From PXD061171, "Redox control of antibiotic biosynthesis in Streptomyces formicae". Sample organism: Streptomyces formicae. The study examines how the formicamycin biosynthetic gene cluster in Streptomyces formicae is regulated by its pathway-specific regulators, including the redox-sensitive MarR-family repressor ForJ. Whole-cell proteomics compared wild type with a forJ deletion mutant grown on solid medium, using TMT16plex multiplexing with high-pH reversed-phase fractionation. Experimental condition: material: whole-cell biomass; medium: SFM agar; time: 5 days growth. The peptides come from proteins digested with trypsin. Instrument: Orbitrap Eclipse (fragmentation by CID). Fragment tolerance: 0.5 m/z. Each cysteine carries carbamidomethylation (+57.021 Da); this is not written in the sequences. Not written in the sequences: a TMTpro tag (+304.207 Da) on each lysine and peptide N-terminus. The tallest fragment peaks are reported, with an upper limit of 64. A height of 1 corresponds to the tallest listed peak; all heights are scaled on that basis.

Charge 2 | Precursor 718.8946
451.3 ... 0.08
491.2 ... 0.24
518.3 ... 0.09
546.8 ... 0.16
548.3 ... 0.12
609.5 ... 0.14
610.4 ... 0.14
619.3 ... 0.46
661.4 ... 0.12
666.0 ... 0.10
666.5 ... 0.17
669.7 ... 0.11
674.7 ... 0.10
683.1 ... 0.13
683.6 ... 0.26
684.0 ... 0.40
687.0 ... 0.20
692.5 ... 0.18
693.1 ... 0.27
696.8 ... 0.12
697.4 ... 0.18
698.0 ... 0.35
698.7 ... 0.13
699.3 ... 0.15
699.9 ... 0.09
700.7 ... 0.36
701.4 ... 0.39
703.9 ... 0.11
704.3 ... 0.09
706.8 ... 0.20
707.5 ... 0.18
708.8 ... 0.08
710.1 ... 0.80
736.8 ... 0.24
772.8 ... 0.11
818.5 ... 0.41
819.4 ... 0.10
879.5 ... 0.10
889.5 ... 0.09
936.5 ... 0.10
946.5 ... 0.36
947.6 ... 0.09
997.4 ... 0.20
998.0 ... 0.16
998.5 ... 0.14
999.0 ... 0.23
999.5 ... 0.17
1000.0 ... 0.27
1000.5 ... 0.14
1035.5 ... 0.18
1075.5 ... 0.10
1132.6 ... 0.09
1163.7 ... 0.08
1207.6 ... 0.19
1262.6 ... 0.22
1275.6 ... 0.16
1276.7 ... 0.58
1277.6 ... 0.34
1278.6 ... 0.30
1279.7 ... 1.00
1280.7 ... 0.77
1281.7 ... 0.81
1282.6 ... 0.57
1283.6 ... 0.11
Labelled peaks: y8 818.5 | y9 889.5 | y10 946.5 | y11 1075.5 | b2 491.2 | b3 548.3 | b4 619.3 | b6 879.5 | b7 936.5 | b8 1035.5 | b10 1163.7 | b11 1262.6 | y7-NH3 704.3 | p-H2O++ 710.1 | y8 isotope 819.4 | y10 isotope 947.6
Call: GEGAPYGVGAVR [high, 99%]
Modified residues: only the fixed ones; Molecular formula: C57[13C]7H102N16[15N]2O19; Monoisotopic mass: 1435.7744 Da; Explained intensity: 23%; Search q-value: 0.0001; Protein: Uncharacterized protein (KY5_5897c, A0A291QHJ9); Position in protein: 42-53; Species: Streptomyces formicae; Neutral mass: 1435.775 Da